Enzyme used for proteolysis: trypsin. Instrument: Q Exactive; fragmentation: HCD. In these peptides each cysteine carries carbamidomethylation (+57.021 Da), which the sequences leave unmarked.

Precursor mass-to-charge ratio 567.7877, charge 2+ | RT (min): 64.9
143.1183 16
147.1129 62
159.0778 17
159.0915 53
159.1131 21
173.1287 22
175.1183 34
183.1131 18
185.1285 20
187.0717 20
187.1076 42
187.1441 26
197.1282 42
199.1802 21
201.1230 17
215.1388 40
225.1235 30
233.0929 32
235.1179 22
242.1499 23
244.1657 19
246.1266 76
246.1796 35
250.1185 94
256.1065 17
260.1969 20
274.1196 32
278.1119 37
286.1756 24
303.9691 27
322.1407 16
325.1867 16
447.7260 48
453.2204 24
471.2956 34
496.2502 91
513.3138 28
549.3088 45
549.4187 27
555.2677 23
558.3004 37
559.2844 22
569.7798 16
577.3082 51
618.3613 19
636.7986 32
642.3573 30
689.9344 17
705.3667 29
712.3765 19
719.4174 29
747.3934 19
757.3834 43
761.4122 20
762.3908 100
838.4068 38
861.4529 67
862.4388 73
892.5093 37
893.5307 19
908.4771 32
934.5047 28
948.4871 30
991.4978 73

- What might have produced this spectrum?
  WSVGGAPFSAR
Probability correct: 0.99

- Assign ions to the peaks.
  159.0915 is immonium W | 175.1183 is y1 | 246.1266 is a2 | 256.1065 is b2-18 | 274.1196 is b2 | 577.3082 is y5 | 705.3667 is y7 | 762.3908 is y8 | 861.4529 is y9 | 948.4871 is y10